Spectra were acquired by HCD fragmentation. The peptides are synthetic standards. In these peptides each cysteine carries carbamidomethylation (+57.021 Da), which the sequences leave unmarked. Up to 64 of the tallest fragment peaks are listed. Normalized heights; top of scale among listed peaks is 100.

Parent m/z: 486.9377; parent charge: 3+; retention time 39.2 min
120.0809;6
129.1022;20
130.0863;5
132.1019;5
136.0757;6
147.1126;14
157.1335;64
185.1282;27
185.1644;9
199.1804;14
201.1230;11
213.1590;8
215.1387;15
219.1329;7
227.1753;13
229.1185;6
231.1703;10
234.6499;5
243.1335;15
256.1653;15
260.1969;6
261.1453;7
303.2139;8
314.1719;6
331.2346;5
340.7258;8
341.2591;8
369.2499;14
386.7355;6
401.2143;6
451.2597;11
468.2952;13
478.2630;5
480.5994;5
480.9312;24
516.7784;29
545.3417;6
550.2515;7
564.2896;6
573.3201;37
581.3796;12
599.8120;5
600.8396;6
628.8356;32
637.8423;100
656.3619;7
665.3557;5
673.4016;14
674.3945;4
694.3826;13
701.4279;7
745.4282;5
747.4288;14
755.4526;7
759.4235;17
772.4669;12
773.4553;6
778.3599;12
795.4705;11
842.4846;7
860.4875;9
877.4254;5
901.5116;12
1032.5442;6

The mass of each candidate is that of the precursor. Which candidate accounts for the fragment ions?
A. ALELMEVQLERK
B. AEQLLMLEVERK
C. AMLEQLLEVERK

Answer: A, ALELMEVQLERK. The b and y ion matches total 15 for A, 4 for B and 4 for C.

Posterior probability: 99%
Explained peaks: 129.10 -> y1-H2O | 130.09 -> y1-NH3 | 147.11 -> y1 | 157.13 -> a2 | 185.13 -> b2 | 201.12 -> internal-EV-CO | 215.14 -> internal-LE-CO | 229.12 -> internal-EV | 243.13 -> internal-LE | 303.21 -> y2 | 314.17 -> b3 | 386.74 -> y6(2+) | 451.26 -> y7(2+) | 480.93 -> p-H2O(3+) | 516.78 -> y8(2+) | 545.34 -> y4 | 573.32 -> y9(2+) | 628.84 -> y10-H2O(2+) | 637.84 -> y10(2+) | 673.40 -> y5 | 694.38 -> y11(2+) | 772.47 -> y6 | 901.51 -> y7 | 1032.54 -> y8